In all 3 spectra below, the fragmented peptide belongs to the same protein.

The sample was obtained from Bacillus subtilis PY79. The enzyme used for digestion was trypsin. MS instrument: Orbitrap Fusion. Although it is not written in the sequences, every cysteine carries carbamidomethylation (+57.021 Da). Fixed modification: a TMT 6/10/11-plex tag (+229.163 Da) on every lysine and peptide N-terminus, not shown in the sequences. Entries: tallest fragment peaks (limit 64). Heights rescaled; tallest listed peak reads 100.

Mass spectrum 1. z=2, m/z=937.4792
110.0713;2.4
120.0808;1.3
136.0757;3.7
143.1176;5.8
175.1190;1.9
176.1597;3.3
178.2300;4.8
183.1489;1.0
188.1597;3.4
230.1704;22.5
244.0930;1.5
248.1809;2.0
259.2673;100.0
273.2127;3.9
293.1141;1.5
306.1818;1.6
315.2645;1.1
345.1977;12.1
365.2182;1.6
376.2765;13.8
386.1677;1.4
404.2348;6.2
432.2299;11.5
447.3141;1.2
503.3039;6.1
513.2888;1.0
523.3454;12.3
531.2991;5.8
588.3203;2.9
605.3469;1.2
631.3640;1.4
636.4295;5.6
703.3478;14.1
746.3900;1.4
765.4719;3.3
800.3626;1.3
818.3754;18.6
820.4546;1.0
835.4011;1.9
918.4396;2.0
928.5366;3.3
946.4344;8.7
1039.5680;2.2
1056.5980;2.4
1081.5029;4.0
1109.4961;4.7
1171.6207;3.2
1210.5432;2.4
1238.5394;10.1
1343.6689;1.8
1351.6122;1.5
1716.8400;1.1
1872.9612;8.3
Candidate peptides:
- DSVGDDQYEIFK	99%
What each peak is: [(376.2765, "y1"), (523.3454, "y2"), (636.4295, "y3"), (765.4719, "y4"), (928.5366, "y5"), (1056.5980, "y6"), (1171.6207, "y7"), (1343.6689, "y9"), (345.1977, "b1"), (432.2299, "b2"), (531.2991, "b3"), (588.3203, "b4"), (703.3478, "b5"), (818.3754, "b6"), (946.4344, "b7"), (1109.4961, "b8"), (1238.5394, "b9"), (1351.6122, "b10"), (1039.5680, "y6-NH3"), (513.2888, "b3-H2O"), (800.3626, "b6-H2O"), (404.2348, "a2"), (503.3039, "a3"), (918.4396, "a7"), (1081.5029, "a8"), (1210.5432, "a9"), (244.0930, "internal DQ"), (293.1141, "internal YE"), (120.0808, "imm. F"), (136.0757, "imm. Y"), (230.1704, "intact tag")]

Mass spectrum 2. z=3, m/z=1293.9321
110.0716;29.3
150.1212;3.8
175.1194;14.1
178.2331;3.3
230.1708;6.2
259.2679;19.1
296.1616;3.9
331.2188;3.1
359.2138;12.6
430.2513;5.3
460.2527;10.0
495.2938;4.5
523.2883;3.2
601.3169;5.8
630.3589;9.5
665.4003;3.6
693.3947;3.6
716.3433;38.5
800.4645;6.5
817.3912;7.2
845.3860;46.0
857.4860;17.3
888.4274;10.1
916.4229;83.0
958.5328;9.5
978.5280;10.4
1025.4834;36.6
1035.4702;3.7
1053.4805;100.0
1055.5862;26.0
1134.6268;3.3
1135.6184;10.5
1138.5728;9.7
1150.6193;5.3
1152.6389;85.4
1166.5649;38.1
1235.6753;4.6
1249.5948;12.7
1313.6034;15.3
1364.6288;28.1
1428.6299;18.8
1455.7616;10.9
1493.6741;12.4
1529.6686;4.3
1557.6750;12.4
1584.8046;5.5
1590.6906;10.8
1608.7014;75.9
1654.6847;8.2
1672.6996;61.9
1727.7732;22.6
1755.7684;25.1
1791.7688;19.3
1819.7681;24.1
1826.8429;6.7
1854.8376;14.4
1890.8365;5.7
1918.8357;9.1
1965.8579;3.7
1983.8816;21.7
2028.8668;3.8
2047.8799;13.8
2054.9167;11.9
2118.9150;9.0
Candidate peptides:
- EAGNDEAHLM[Oxidation]DEDFVEALEYGM[Oxidation]PPTGGLGIGIDR	99%
What each peak is: [(175.1194, "y1"), (460.2527, "y4"), (630.3589, "y6"), (800.4645, "y8"), (857.4860, "y9"), (958.5328, "y10"), (1055.5862, "y11"), (1152.6389, "y12"), (359.2138, "b1"), (430.2513, "b2"), (601.3169, "b4"), (716.3433, "b5"), (845.3860, "b6"), (916.4229, "b7"), (1053.4805, "b8"), (1166.5649, "b9"), (1313.6034, "b10"), (1428.6299, "b11"), (1557.6750, "b12"), (1672.6996, "b13"), (1819.7681, "b14"), (1918.8357, "b15"), (2047.8799, "b16"), (2118.9150, "b17"), (1134.6268, "y12-H2O"), (1135.6184, "y12-NH3"), (1235.6753, "y13-CH4SO"), (1455.7616, "y15-CH4SO"), (1584.8046, "y16-CH4SO"), (1035.4702, "b8-H2O"), (1364.6288, "b11-CH4SO"), (1493.6741, "b12-CH4SO"), (1608.7014, "b13-CH4SO"), (1654.6847, "b13-H2O"), (1755.7684, "b14-CH4SO"), (1854.8376, "b15-CH4SO"), (1983.8816, "b16-CH4SO"), (2054.9167, "b17-CH4SO"), (331.2188, "a1"), (817.3912, "a6"), (888.4274, "a7"), (1025.4834, "a8"), (1138.5728, "a9"), (1529.6686, "a12"), (1791.7688, "a14"), (1890.8365, "a15"), (296.1616, "internal PPT"), (523.2883, "internal PPTGGL"), (110.0716, "imm. H"), (230.1708, "intact tag")]

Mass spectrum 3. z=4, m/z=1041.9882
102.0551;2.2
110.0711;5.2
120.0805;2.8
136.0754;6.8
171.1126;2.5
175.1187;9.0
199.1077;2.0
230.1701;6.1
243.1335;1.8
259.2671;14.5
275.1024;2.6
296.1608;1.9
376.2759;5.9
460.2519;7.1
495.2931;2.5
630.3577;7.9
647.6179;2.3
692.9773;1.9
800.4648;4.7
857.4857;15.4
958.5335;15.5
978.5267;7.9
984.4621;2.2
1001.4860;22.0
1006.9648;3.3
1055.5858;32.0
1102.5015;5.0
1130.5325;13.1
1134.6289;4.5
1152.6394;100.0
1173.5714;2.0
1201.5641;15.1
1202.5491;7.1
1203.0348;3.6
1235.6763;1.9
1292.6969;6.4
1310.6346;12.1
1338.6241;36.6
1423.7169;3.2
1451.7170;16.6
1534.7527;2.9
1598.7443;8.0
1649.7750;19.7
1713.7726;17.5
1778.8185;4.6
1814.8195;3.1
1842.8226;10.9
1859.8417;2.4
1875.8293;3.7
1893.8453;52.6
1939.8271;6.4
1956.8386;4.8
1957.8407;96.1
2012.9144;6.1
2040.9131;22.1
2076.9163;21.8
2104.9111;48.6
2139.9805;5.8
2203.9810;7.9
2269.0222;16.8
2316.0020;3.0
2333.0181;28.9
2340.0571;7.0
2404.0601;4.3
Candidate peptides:
- EREAGNDEAHLM[Oxidation]DEDFVEALEYGM[Oxidation]PPTGGLGIGIDR	99%
What each peak is: [(175.1187, "y1"), (460.2519, "y4"), (630.3577, "y6"), (800.4648, "y8"), (857.4857, "y9"), (958.5335, "y10"), (1055.5858, "y11"), (1152.6394, "y12"), (1001.4860, "b7"), (1130.5325, "b8"), (1201.5641, "b9"), (1338.6241, "b10"), (1451.7170, "b11"), (1598.7443, "b12"), (1713.7726, "b13"), (1842.8226, "b14"), (1957.8407, "b15"), (2104.9111, "b16"), (2203.9810, "b17"), (1102.5015, "b17^2"), (2333.0181, "b18"), (2404.0601, "b19"), (1134.6289, "y12-H2O"), (1235.6763, "y13-CH4SO"), (1292.6969, "y14-CH4SO"), (984.4621, "b7-NH3"), (1534.7527, "b12-CH4SO"), (1649.7750, "b13-CH4SO"), (1778.8185, "b14-CH4SO"), (1893.8453, "b15-CH4SO"), (1939.8271, "b15-H2O"), (2040.9131, "b16-CH4SO"), (2139.9805, "b17-CH4SO"), (2269.0222, "b18-CH4SO"), (2316.0020, "b18-NH3"), (2340.0571, "b19-CH4SO"), (1173.5714, "a9"), (1310.6346, "a10"), (1423.7169, "a11"), (1814.8195, "a14"), (2076.9163, "a16"), (171.1126, "internal GL"), (199.1077, "internal PT"), (243.1335, "internal LE"), (296.1608, "internal PPT"), (102.0551, "imm. E"), (110.0711, "imm. H"), (120.0805, "imm. F"), (136.0754, "imm. Y"), (230.1701, "intact tag")]

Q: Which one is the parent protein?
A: Lysine--tRNA ligase (lysS, P37477).

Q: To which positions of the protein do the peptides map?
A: DSVGDDQYEIFK (99-110), EREAGNDEAHLMDEDFVEALEYGMPPTGGLGIGIDR (441-476), EAGNDEAHLMDEDFVEALEYGMPPTGGLGIGIDR (443-476).

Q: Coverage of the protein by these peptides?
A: Coverage: 48 of 499 residues, 10%.